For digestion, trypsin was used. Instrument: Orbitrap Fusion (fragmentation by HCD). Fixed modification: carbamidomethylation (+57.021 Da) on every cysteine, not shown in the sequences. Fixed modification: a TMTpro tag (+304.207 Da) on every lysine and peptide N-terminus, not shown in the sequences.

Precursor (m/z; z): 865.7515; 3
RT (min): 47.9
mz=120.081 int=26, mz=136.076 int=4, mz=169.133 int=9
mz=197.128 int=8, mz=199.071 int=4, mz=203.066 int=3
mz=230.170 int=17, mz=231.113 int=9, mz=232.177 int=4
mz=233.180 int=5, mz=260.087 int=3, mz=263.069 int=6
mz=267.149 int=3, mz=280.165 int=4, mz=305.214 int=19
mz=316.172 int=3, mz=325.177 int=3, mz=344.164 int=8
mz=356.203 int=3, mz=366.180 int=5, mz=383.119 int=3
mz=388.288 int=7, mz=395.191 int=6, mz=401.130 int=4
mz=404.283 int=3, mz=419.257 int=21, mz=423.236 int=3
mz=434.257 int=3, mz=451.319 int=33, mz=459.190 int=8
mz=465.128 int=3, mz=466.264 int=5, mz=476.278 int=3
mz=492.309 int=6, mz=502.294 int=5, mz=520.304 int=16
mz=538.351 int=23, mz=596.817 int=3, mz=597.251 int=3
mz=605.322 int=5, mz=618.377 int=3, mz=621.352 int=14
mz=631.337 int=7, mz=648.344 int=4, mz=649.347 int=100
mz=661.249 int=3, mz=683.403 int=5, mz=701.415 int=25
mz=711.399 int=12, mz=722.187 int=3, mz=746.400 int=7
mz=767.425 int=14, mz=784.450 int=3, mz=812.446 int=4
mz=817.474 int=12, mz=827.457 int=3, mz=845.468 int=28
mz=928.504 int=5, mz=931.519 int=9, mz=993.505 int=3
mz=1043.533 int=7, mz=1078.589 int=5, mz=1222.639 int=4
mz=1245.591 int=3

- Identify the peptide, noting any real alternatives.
  NTEPVM(ox)DSDGSFFM(ox)YSK
P(correct): 90%

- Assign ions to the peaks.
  [(120.08, "Imm-F"), (136.08, "Imm-Y"), (169.13, "internal PV-CO"), (197.13, "internal PV"), (203.07, "internal DS"), (260.09, "internal SDG"), (263.07, "internal M(ox)D"), (305.21, "tag ion"), (344.16, "internal PVM(ox)"), (419.26, "b1"), (451.32, "y1"), (459.19, "internal PVM(ox)D"), (465.13, "internal M(ox)DSD"), (492.31, "a2"), (502.29, "b2-H2O"), (520.30, "b2"), (538.35, "y2"), (621.35, "a3"), (631.34, "b3-H2O"), (649.35, "b3"), (661.25, "internal PVM(ox)DSD"), (683.40, "y3-H2O"), (701.42, "y3"), (746.40, "b4"), (784.45, "y4-CH4SO"), (817.47, "a5"), (827.46, "b5-H2O"), (845.47, "b5"), (928.50, "b6-CH4SO"), (931.52, "y5-CH4SO"), (1043.53, "b7-CH4SO"), (1078.59, "y6-CH4SO"), (1222.64, "y8-CH4SO"), (1245.59, "b9-CH4SO")]

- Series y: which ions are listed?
  y1, y2 and y3.